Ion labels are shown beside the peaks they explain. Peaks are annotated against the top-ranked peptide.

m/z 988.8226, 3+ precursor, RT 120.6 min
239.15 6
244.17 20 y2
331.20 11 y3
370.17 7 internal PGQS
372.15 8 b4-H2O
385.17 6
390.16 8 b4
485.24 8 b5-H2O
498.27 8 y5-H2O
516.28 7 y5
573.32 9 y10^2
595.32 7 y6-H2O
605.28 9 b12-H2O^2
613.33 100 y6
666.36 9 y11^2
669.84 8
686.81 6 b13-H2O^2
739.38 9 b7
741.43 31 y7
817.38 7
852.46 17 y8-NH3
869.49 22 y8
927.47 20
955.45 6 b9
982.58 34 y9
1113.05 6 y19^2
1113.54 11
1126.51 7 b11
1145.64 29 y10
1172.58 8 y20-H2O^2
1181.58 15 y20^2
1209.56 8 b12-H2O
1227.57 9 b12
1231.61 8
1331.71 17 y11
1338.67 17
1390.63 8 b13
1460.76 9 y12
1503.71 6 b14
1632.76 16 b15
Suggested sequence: SSQSIVHTN[Deamidated]GNTYLEWYLQKPGQSPK with an M+1 precursor
Estimated confidence: high
Modified residues: deamidation on N9
Chemical formula: C132H199N35O43
Matched intensity: 85%
Measured neutral mass: 2963.446 Da (M+1 peak)

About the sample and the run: Protein digestion was performed with trypsin. Which instrument and fragmentation? Q Exactive HF and HCD.